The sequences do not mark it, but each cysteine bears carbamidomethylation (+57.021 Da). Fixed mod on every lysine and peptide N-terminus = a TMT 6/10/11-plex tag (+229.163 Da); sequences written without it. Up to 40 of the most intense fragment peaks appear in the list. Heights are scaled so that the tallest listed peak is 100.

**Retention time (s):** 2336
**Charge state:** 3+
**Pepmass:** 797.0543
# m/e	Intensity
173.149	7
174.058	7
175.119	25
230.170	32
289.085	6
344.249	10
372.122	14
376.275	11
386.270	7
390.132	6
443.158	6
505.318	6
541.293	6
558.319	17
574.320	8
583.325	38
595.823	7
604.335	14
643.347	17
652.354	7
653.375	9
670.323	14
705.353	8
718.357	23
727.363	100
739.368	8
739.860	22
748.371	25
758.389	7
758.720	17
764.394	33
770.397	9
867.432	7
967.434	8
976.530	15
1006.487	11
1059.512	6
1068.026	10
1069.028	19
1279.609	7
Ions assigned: 376.275 -> y(1)+ +K | 505.318 -> y(2)+ +E | 1006.487 -> y(6)+ | 386.270 -> b(1)+ +R | 558.319 -> b(3)+ +GD | 867.432 -> y(11)-H3PO4++ | 541.293 -> b(3)-NH3+ | 727.363 -> b(5)-NH3+ | 643.347 -> b(8)-H3PO4++ | 764.394 -> p-H3PO4+++ | 230.170 -> intact tag
Top hit: RGDGEKS[Phospho]DEENEEK
Reliability: good, 90%
Modified residues: phosphorylation on S7 | Calculated mass: 2388.1415 Da | Mass error: -0.2 ppm | Protein's organism: Homo sapiens | Neutral mass: 2388.141 Da | Order not fixed by the main ion series: G2-D3, G4-D8, E9-E12

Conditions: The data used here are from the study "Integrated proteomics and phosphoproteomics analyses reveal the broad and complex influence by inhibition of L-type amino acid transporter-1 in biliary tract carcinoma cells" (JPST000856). Derived from Homo sapiens. The sample: strain: KKU-055; material: biliary tract cancer cells; extract: IMAC phosphopeptide enrichment. Peptides were generated by digestion with trypsin. Mass spectrometer: Q Exactive.